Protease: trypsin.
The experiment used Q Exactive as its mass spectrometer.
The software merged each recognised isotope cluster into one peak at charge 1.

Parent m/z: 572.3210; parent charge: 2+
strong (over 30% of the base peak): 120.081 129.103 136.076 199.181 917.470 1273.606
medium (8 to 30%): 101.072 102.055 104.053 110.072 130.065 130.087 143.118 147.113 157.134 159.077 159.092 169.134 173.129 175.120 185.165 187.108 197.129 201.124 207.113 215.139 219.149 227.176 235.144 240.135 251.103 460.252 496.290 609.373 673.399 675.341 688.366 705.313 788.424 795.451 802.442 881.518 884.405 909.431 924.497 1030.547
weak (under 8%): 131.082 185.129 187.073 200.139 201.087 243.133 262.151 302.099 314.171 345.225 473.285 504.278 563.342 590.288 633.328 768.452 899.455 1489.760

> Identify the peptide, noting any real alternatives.
1. LLDETVNALR (very high, 99%)

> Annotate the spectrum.
  102.055 imm. E
  175.120 y1
  199.181 a2
  227.176 b2
  473.285 y4
  673.399 y6
  802.442 y7
  899.455 y8-H2O
  917.470 y8
  1030.547 y9

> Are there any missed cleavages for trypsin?
Missed cleavages: none.

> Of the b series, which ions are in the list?
b2.